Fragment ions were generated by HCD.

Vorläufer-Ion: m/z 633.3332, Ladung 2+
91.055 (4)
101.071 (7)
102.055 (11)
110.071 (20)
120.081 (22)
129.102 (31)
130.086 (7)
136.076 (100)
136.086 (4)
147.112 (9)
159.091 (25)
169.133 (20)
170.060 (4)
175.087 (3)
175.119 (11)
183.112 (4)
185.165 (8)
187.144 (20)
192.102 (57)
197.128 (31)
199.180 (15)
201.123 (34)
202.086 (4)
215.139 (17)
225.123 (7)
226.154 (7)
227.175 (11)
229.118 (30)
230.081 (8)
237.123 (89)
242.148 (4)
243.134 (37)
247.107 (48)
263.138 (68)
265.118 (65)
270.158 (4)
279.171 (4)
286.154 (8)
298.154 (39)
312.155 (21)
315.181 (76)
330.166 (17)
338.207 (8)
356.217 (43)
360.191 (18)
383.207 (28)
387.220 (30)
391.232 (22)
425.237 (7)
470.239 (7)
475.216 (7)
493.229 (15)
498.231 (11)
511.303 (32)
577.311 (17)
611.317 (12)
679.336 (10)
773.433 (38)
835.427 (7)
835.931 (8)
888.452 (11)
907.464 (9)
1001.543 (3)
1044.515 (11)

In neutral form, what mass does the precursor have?
That works out to 1264.652 Da: (m/z − 1.00728) × 2.

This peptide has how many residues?
10 residues long.

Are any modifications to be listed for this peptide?
No, there is none to report.

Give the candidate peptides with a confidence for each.
YTLDPVWKPF (firm)

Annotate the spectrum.
m/z 136.076: Imm-Y
m/z 237.123: a2
m/z 315.181: int(WK)
m/z 263.138: y2
m/z 265.118: b2
m/z 247.107: b2-H2O
m/z 773.433: y6
m/z 201.123: int(LD-CO)
m/z 511.303: int(PVWK)
m/z 197.128: int(PV)
m/z 229.118: int(LD)
m/z 387.220: y6^2+
m/z 383.207: int(PVW)
m/z 159.091: Imm-W
m/z 120.081: Imm-F
m/z 391.232: y3
m/z 312.155: int(DPV)
m/z 187.144: int(TL-CO)
m/z 169.133: int(PV-CO)
m/z 360.191: b3-H2O
m/z 577.311: y4
m/z 330.166: int(TLD)
m/z 215.139: int(TL)
m/z 493.229: b4
m/z 498.231: int(DPVW)
m/z 888.452: y7
m/z 286.154: int(VW)
m/z 475.216: b4-H2O
m/z 226.154: int(KP)
m/z 425.237: int(LDPV)
m/z 1001.543: y8